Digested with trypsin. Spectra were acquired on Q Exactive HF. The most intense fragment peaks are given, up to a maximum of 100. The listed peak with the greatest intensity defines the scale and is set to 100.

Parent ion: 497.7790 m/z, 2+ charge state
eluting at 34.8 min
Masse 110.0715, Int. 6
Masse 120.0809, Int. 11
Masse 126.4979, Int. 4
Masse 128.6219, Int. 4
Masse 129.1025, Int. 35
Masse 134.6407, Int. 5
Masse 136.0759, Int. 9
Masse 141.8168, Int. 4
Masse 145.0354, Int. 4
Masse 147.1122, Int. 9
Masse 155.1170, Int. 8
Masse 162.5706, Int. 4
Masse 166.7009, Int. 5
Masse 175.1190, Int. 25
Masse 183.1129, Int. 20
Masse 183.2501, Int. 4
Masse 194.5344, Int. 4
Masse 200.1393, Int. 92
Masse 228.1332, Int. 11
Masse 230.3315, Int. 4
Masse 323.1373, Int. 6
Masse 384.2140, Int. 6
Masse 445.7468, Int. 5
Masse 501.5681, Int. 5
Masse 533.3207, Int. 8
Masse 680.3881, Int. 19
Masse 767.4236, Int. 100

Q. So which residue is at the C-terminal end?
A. Arginine [R].

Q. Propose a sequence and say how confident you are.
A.
1. NISFMVKR [very likely]

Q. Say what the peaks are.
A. 767.42 (y6), 200.14 (a2), 175.12 (y1), 680.39 (y5), 228.13 (b2), 120.08 (imm F), 533.32 (y4), 384.21 (y6 2+)

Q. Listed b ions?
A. b2.

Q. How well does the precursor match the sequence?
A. The theoretical m/z is 497.7788, which gives an error of +0.5 ppm.